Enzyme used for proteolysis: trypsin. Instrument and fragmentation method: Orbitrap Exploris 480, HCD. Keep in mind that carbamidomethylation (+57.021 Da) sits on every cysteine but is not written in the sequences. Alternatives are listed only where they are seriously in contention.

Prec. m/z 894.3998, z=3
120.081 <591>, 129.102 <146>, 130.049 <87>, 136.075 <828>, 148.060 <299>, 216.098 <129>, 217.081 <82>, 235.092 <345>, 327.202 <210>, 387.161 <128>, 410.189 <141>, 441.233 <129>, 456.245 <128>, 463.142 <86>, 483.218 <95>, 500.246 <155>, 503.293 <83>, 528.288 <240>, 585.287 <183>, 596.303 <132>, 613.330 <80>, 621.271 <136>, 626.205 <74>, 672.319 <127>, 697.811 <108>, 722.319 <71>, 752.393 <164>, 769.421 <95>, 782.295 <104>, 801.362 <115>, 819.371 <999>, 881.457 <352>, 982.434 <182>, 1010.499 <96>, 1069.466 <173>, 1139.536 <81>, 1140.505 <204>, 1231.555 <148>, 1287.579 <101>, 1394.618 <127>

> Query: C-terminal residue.
That is glutamate (E).

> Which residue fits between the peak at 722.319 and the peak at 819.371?
Delta = 97.052; match: proline (P) (residue mass 97.053).

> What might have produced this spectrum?
NTGNLLGVCGMNYFASYPTKEESE
Estimated probability: 0.99
Next best: -

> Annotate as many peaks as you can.
y(1) = 148.060 | y(2) = 235.092 | y(5) = 621.271 | y(6) = 722.319 | y(7) = 819.371 | y(7) 2+ = 410.189 | y(8) = 982.434 | y(9) = 1069.466 | y(10) = 1140.505 | y(11) = 1287.579 | b(2) = 216.098 | b(4) = 387.161 | b(5) = 500.246 | b(6) = 613.330 | b(8) = 769.421 | b(12) = 1231.555 | b(13) = 1394.618 | y(1)-H2O = 130.049 | y(2)-H2O = 217.081 | y(7)-H2O = 801.362 | b(5)-NH3 = 483.218 | b(6)-NH3 = 596.303 | b(8)-NH3 = 752.393 | internal PTK = 327.202 | internal PTKE = 456.245 | internal CGMN = 463.142 | internal PTKEE = 585.287 | internal PTKEES = 672.319 | imm(F) = 120.081 | imm(Y) = 136.075